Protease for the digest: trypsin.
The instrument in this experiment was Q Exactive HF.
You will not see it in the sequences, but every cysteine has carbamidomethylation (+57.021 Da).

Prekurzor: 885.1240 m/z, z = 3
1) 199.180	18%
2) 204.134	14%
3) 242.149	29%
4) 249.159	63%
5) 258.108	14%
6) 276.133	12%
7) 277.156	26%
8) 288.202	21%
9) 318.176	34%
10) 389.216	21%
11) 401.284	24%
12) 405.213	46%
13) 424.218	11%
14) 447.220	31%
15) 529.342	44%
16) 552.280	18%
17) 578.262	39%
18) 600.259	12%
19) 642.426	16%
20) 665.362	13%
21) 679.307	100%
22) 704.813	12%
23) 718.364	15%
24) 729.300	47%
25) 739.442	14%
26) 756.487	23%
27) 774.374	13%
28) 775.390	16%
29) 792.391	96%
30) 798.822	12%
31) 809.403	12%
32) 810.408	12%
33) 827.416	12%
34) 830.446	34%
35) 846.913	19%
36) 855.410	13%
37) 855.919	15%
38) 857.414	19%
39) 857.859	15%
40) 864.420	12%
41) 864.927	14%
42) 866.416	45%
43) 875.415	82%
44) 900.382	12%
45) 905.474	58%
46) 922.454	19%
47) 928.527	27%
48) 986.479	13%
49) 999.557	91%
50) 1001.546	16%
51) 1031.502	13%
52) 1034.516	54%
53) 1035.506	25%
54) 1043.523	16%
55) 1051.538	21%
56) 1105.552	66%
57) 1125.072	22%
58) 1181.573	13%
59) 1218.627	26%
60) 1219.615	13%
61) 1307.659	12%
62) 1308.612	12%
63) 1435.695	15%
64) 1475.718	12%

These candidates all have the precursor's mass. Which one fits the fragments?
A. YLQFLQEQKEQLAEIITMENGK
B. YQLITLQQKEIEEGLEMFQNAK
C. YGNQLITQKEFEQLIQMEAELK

A (YLQFLQEQKEQLAEIITMENGK).

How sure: 99%
Fragment matches:
204.134 y2
242.149 LQ internal
249.159 a2
258.108 QE internal
276.133 QF internal
277.156 b2
318.176 y3
389.216 LQF internal
405.213 b3
447.220 y4
552.280 b4
578.262 y5
665.362 b5
679.307 y6
718.364 b11++
774.374 y7-H2O
792.391 y7
905.474 y8
922.454 b7
986.479 y17-NH3++
1034.516 y9
1051.538 y18++
1105.552 y10
1125.072 y19++
1218.627 y11
1307.659 b10